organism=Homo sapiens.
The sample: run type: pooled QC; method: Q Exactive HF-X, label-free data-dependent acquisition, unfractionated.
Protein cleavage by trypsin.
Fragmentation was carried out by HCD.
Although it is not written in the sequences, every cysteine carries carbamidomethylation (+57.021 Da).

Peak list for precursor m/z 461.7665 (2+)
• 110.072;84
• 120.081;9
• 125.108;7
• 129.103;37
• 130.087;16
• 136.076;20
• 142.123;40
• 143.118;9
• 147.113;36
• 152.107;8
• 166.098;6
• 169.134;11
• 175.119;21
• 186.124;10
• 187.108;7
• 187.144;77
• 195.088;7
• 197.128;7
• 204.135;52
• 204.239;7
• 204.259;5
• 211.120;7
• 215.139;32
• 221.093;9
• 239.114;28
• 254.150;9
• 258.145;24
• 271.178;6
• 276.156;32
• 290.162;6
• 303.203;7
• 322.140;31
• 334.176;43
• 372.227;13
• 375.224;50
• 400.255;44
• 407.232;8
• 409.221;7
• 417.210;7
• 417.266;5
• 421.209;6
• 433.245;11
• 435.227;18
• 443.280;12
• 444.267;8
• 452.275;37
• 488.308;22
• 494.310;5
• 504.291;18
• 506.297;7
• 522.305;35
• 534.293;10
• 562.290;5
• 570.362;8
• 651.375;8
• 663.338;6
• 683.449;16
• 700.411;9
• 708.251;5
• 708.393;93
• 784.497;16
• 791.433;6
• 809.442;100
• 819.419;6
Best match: LTGYIVEK
P(correct): 50%
Not ruled out: ITGYIVEK, probability 50%
The sequence fits with Ile and with Leu.
Peak assignments under the best match: 129.10 -> y1-H2O | 130.09 -> y1-NH3 | 136.08 -> imm(Y) | 147.11 -> y1 | 187.14 -> a2 | 197.13 -> b2-H2O | 215.14 -> b2 | 221.09 -> internal GY | 254.15 -> b3-H2O | 258.15 -> y2-H2O | 276.16 -> y2 | 322.14 -> internal TGY | 334.18 -> internal GYI | 375.22 -> y3 | 407.23 -> a4 | 417.21 -> b4-H2O | 433.25 -> internal GYIV | 435.23 -> b4 | 488.31 -> y4 | 651.38 -> y5 | 708.39 -> y6 | 791.43 -> y7-H2O | 809.44 -> y7